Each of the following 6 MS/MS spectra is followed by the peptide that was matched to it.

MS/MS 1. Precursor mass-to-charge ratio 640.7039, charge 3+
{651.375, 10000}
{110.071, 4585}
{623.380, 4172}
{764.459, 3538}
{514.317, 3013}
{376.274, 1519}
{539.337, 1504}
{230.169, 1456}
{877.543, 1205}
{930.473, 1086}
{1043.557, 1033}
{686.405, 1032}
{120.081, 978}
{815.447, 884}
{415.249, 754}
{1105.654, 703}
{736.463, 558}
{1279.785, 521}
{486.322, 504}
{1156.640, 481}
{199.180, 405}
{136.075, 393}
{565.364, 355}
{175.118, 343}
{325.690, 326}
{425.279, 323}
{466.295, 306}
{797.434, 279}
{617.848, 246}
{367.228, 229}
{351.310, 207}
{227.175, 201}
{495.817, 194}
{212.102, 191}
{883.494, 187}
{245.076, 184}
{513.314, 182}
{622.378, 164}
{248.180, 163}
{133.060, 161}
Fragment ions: 376.27 [y1 +K[TMT6plex]]; 539.34 [y2 +Y]; 686.41 [y3 +F]; 815.45 [y4 +E]; 930.47 [y5 +D]; 1043.56 [y6 +L]; 1156.64 [y7 +L]; 415.25 [b2 +[TMT6plex]-GQ]; 514.32 [b3 +V]; 651.38 [b4 +H]; 764.46 [b5 +L]; 877.54 [b6 +L]; 495.82 [b7++ +L]; 1105.65 [b8 +D]; 617.85 [b9++ +E]; 797.43 [y4-H2O]; 486.32 [a3]; 623.38 [a4]; 736.46 [a5]; 199.18 [internal LL-CO]; 227.18 [internal LL]; 245.08 [internal DE]; 110.07 [immonium H]; 120.08 [immonium F]; 136.08 [immonium Y]; 230.17 [tag ion]
Candidates, best first:
1) [TMT6plex]-GQVHLLLDEFYK[TMT6plex] (prob. 99%)
Calculated mass: 1919.0922 Da
Precursor error: -1.2 ppm
Intensity explained: 92%
Protein match: Cytochrome P450 (NEMVEDRAFT_v1g181495, A7RSL1)
Observed mass: 1919.090 Da

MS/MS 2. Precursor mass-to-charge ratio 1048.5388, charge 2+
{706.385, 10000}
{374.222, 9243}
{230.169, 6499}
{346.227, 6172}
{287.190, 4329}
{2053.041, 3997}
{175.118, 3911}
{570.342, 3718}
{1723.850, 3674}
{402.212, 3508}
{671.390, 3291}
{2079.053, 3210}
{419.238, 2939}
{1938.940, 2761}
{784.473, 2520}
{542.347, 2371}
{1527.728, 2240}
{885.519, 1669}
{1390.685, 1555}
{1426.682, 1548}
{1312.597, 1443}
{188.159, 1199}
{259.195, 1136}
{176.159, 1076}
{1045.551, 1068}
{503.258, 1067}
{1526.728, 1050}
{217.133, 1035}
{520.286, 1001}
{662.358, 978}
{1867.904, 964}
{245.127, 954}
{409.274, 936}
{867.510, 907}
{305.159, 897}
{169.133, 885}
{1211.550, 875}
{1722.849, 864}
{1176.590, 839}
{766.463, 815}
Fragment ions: 175.12 [y1 +R]; 419.24 [y3 +PF]; 520.29 [y4 +T]; 706.39 [y6 +SV]; 1211.55 [y10]; 1312.60 [y11 +T]; 1526.73 [y13 +TL]; 1722.85 [y15 +PV]; 287.19 [b1 +[TMT6plex]-G]; 374.22 [b2 +S]; 570.34 [b4 +PV]; 671.39 [b5 +T]; 784.47 [b6 +L]; 885.52 [b7 +T]; 1045.55 [b8 +C[Carbamidomethyl]]; 1176.59 [b9 +M]; 1390.69 [b11 +VD]; 305.16 [y2-NH3]; 402.21 [y3-NH3]; 503.26 [y4-NH3]; 766.46 [b6-H2O]; 867.51 [b7-H2O]; 259.20 [a1]; 346.23 [a2]; 542.35 [a4]; 217.13 [internal PF-CO]; 245.13 [internal PF]; 230.17 [tag ion]
Candidates, best first:
1) [TMT6plex]-GSPVTLTC[Carbamidomethyl]MVDSVTPFR (prob. 99%)
Calculated mass: 2095.0645 Da
Precursor error: -0.7 ppm
Intensity explained: 76%
Observed mass: 2095.063 Da

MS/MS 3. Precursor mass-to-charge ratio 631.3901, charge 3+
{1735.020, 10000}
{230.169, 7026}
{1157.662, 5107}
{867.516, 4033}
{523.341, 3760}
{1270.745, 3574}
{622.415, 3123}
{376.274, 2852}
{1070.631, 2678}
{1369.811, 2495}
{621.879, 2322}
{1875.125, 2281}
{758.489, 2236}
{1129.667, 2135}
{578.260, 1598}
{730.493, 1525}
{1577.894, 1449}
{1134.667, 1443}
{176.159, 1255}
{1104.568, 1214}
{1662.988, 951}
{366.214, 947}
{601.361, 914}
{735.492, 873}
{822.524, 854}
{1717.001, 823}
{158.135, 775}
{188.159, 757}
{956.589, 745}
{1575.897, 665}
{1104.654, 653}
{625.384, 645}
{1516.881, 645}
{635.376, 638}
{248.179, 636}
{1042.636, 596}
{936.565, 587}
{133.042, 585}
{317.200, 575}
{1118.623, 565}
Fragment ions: 376.27 [y1 +K[TMT6plex]]; 523.34 [y2 +F]; 622.42 [y3 +V]; 735.49 [y4 +I]; 822.52 [y5 +S]; 936.57 [y6 +N]; 1134.67 [y8 +PT]; 758.49 [b3 +[TMT6plex]-GNK[TMT6plex]]; 956.59 [b5 +PT]; 1070.63 [b6 +N]; 1157.66 [b7 +S]; 1270.75 [b8 +I]; 1369.81 [b9 +V]; 1516.88 [b10 +F]; 730.49 [a3]; 1042.64 [a6]; 1129.67 [a7]; 625.38 [p-H2O+++]; 230.17 [tag ion]
Candidates, best first:
1) [TMT6plex]-GNK[TMT6plex]PTNSIVFK[TMT6plex] (prob. 99%)
Calculated mass: 1891.1500 Da
Precursor error: -0.8 ppm
Intensity explained: 56%
Protein match: Glucose-6-phosphate isomerase (NEMVEDRAFT_v1g189712, A7SGU1)
Observed mass: 1891.148 Da

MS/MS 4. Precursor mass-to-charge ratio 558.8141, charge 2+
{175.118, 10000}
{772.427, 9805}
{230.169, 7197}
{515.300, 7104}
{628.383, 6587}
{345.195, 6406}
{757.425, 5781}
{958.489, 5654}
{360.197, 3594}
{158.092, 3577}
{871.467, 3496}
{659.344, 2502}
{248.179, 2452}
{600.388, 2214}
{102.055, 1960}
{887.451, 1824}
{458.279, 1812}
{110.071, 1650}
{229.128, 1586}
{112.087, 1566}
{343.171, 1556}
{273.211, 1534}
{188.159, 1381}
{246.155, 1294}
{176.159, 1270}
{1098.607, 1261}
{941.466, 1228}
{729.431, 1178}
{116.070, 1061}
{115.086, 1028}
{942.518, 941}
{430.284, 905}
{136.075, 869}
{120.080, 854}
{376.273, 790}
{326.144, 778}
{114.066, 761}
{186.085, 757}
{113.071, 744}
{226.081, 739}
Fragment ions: 175.12 [y1 +R]; 246.16 [y2 +A]; 360.20 [y3 +N]; 659.34 [y6 +GIE]; 772.43 [y7 +L]; 345.20 [b1 +[TMT6plex]-D]; 458.28 [b2 +L]; 515.30 [b3 +G]; 628.38 [b4 +I]; 757.43 [b5 +E]; 871.47 [b6 +N]; 158.09 [y1-NH3]; 229.13 [y2-NH3]; 343.17 [y3-NH3]; 430.28 [a2]; 600.39 [a4]; 729.43 [a5]; 186.09 [internal NA]; 102.06 [immonium E]; 112.09 [immonium R-NH3]; 230.17 [tag ion]
Candidates, best first:
1) [TMT6plex]-DLGIENAR (prob. 99%)
Calculated mass: 1115.6138 Da
Precursor error: -0.1 ppm
Intensity explained: 75%
Protein match: Calponin-homology (CH) domain-containing protein (NEMVEDRAFT_v1g240553, A7RTE6)
Observed mass: 1115.614 Da

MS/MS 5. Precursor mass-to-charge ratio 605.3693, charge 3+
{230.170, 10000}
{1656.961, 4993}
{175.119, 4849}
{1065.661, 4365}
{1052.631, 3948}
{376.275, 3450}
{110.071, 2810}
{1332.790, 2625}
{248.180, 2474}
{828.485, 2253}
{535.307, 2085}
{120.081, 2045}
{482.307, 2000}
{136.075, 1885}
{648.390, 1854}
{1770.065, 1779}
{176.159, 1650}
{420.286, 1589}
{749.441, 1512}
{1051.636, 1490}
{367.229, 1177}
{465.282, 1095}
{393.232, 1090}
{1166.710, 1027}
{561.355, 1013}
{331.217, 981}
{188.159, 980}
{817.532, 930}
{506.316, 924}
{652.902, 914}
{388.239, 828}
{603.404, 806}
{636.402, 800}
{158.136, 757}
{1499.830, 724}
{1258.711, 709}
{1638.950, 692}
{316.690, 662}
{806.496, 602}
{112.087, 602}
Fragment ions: 175.12 [y1 +R]; 482.31 [y4 +PPL]; 420.29 [y5++ +K[TMT6plex]]; 1065.66 [y7 +PE]; 1166.71 [y8 +T]; 331.22 [b1 +[TMT6plex]-T]; 388.24 [b2 +G]; 535.31 [b3 +F]; 648.39 [b4 +I]; 749.44 [b5 +T]; 1332.79 [b8 +PEK[TMT6plex]]; 465.28 [y4-NH3]; 828.49 [b6-H2O]; 112.09 [immonium R-NH3]; 120.08 [immonium F]; 230.17 [tag ion]
Candidates, best first:
1) [TMT6plex]-TGFITPEK[TMT6plex]PPLR (prob. 99%)
Calculated mass: 1813.0867 Da
Precursor error: -0.4 ppm
Intensity explained: 52%
Protein match: Uncharacterized protein (NEMVEDRAFT_v1g240129, A7RRB9)
Observed mass: 1813.086 Da

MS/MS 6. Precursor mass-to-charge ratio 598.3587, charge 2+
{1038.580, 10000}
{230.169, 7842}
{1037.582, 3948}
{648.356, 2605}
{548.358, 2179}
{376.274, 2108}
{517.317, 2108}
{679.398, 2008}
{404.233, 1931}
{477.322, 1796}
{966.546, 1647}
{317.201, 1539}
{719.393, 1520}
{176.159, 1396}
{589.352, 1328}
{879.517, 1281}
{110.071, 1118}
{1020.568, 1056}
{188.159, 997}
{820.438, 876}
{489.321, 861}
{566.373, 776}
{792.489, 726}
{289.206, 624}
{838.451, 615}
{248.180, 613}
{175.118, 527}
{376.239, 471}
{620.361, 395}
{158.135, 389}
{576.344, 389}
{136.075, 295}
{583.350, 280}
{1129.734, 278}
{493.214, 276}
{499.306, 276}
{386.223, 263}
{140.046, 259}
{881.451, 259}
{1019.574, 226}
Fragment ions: 376.27 [y1 +K[TMT6plex]]; 477.32 [y2 +T]; 548.36 [y3 +A]; 679.40 [y4 +M]; 792.49 [y5 +L]; 879.52 [y6 +S]; 317.20 [b1 +[TMT6plex]-S]; 404.23 [b2 +S]; 517.32 [b3 +L]; 648.36 [b4 +M]; 719.39 [b5 +A]; 820.44 [b6 +T]; 386.22 [b2-H2O]; 499.31 [b3-H2O]; 289.21 [a1]; 376.24 [a2]; 489.32 [a3]; 620.36 [a4]; 589.35 [p-H2O++]; 230.17 [tag ion]
Candidates, best first:
1) [TMT6plex]-SSLMATK[TMT6plex] (prob. 99%)
Calculated mass: 1194.7048 Da
Precursor error: -1.6 ppm
Intensity explained: 56%
Observed mass: 1194.703 Da

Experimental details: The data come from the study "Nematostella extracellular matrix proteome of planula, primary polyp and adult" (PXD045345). The specimen is from Nematostella vectensis. enzyme=trypsin. Mass spectrometer used: Q Exactive.